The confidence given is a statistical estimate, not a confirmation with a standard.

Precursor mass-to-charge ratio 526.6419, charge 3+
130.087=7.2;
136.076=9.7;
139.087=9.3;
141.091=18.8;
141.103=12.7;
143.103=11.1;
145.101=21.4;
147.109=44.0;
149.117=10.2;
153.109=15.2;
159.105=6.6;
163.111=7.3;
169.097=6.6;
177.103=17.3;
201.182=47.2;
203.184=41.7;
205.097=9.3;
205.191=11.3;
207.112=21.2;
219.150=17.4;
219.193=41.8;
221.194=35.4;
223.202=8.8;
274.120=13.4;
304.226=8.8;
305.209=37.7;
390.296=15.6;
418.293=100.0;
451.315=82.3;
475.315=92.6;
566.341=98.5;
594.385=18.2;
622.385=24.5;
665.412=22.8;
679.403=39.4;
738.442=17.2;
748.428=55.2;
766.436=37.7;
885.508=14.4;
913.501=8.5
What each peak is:
y1 +K(itraq8) 451.315
y2 +D 566.341
y3 +V 665.412
b1 +(itraq8)-I 418.293
b2 +G 475.315
b3 +F 622.385
b4 +G 679.403
b5 +S 766.436
b6 +F 913.501
b5-18 748.428
a1 390.296
a3 594.385
a5 738.442
a6 885.508
internal GF-28 177.103
internal GF 205.097
intact tag 305.209
Best match: (itraq8)-IGFGSFVDK(itraq8)
Estimated probability: 0.50
Close rivals: (itraq8)-LGFGSFVDK(itraq8) (prob. 0.50)
Leucine and isoleucine cannot be told apart here.
Measured neutral mass: 1576.904 Da

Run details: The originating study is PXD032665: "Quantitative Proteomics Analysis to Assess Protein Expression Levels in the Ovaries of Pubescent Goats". The biological source of the sample is Capra hircus. Conditions of this sample: strain: Anhui white goat; material: ovary; itraq mix: prepubertal and pubertal ovaries. Cleaved with trypsin. The mass spectrometer used for acquisition was Q Exactive HF.